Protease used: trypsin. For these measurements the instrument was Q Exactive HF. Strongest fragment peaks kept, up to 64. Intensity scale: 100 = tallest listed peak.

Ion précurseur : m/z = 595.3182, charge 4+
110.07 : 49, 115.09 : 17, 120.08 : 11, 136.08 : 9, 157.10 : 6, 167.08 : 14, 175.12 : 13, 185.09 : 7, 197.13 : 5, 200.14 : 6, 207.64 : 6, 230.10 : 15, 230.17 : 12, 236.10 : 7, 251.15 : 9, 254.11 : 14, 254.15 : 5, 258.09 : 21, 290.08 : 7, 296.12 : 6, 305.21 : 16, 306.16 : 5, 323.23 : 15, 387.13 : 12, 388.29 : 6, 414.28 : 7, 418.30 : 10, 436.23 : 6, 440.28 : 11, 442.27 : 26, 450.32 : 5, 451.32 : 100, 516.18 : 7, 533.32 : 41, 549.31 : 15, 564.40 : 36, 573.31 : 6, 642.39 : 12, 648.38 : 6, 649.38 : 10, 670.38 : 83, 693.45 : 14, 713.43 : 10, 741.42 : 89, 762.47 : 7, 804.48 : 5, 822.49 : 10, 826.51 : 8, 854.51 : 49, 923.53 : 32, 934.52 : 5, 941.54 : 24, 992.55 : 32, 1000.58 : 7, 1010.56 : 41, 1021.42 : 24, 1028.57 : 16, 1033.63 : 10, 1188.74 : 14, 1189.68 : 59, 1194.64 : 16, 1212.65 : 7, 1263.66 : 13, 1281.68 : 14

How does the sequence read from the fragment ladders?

In neutral form, the 4+ precursor at m/z 595.3182 has a mass of 2377.244 Da.

Beginning at water plus a proton (19.018), read the y ions from the C-terminus:
y1 451.32: +432.30 = K(+304.21)
y2 564.40: +113.08 = L/I
y3 693.45: +129.05 = E
y4 822.49: +129.04 = E
From the end of the y ladder to the whole peptide (MH+): 1555.76 = a stretch that the mass alone does not identify

In the b series, reading runs from the N-terminus and begins at a proton (1.007):
b1 418.30: +417.29 = L/I with the terminal +304.21
b2 533.32: +115.02 = D
b3 670.38: +137.06 = H
b4 741.42: +71.04 = A
b5 854.51: +113.09 = L/I
b6 941.54: +87.03 = S
b7 1028.57: +87.03 = S
b9 1212.65: +184.08 = a gap that fits P + S (order open)

Given the precursor mass, the b ion at 1212.65 and the y ion at 822.49 break bonds that are 344.12 apart: a stretch that the mass alone does not identify

That gives [TMTpro]-LDHALSS[184.08 Da][344.12 Da]EELK[TMTpro]; these steps do not settle the rest. I and L are not distinguished.

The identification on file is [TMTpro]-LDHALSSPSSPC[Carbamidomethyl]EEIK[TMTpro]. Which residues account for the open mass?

184.08 Da is PS, whose residues add up to 184.085.
344.12 Da is SPC[Carbamidomethyl], whose residues add up to 344.115.
Peptide mass: 2377.244 Da (calculated).

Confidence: 99%
Fragment matches: imm. H 110.07 | int SP-CO 157.10 | int SP-H2O 167.08 | int SP 185.09 | int PC[Carbamidomethyl]-CO 230.10 | int PC[Carbamidomethyl] 258.09 | int C[Carbamidomethyl]E 290.08 | cleaved tag 305.21 | int PC[Carbamidomethyl]E 387.13 | b1 418.30 | y1 451.32 | int PC[Carbamidomethyl]EE 516.18 | b2 533.32 | y2 564.40 | a3 642.39 | b3 670.38 | y3 693.45 | a4 713.43 | b4 741.42 | y4-H2O 804.48 | y4 822.49 | a5 826.51 | b5 854.51 | b6-H2O 923.53 | b6 941.54 | a7 1000.58 | b7-H2O 1010.56 | b7 1028.57 | b9-H2O 1194.64 | b9 1212.65 | b10-H2O 1281.68